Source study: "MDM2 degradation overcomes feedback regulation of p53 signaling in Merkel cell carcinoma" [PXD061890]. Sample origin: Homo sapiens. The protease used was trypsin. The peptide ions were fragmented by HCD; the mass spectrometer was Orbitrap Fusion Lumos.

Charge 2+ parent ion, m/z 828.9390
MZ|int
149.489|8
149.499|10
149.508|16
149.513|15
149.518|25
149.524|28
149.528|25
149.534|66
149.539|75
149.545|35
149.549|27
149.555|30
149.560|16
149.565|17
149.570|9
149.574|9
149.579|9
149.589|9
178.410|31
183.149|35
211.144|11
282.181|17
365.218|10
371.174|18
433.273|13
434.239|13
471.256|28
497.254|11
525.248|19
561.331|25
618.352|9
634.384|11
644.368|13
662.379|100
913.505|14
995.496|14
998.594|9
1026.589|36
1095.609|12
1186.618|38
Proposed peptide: (tmtpro)-QQTPPGLC(cam)PLAGN, 99%
PTMs: a TMTpro tag on the N-terminus and carbamidomethylation on C8; Formula: C65[13C]7H118N18[15N]2O22S; Calculated monoisotopic mass: 1655.8626 Da; Precursor error: +0.5 ppm; Matched intensity: 40%; Bonds covered: 6 of 12; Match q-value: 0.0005; Protein: Oligoribonuclease, mitochondrial (REXO2, Q9Y3B8); Location: 130-142; Organism: Homo sapiens; Precursor neutral mass: 1655.863 Da; Order not shown by the fragments: P4-G6, P9-N13
Peak labels: y5+ 471.256 | y10+ 995.496 | b1+ 433.273 | b2+ 561.331 | b3+ 662.379 | b6+ 913.505 | b7+ 1026.589 | b8+ 1186.618 | b3-H2O+ 644.368 | a3+ 634.384 | a7+ 998.594 | internal-PLA 282.181 | internal-PPGL 365.218 | internal-LC(cam)P 371.174 | internal-PPGLC(cam) 525.248